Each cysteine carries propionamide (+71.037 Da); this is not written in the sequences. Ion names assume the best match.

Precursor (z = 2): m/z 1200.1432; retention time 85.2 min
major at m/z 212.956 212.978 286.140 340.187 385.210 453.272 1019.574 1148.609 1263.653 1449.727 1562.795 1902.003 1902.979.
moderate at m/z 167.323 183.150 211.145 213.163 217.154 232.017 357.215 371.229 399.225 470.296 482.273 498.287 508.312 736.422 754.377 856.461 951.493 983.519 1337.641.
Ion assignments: y4 = 508.312, y6 = 736.422, y9 = 1019.574, y10 = 1148.609, y11 = 1263.653, y12 = 1449.727, y13 = 1562.795, y16 = 1902.003, y16^2+ = 951.493, b4 = 385.210, b5 = 498.287, a4 = 357.215, a5 = 470.296, internal IP-CO = 183.150, internal IP = 211.145, internal DLG = 286.140, internal PLE = 340.187, internal DLGI = 399.225, internal IPLE = 453.272, internal PLELWD = 754.377
Possible peptides:
  VDLGIPLELWDEPSVEVTFLK: 90%
Chemical formula: C113H175N23O34 | Theoretical neutral mass: 2398.2672 Da | Intensity explained: 73% | Cleavages seen: 9 of 20 | Taxon: Bos taurus | Residues the ladder does not order: V1-G4, P6-E8, P13-V15, E16-V17, T18-K21

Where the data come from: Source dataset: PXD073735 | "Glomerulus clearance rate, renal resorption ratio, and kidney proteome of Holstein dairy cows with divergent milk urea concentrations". Sample source (organism): Bos taurus. The proteins had been digested by trypsin. MS used: Q Exactive HF.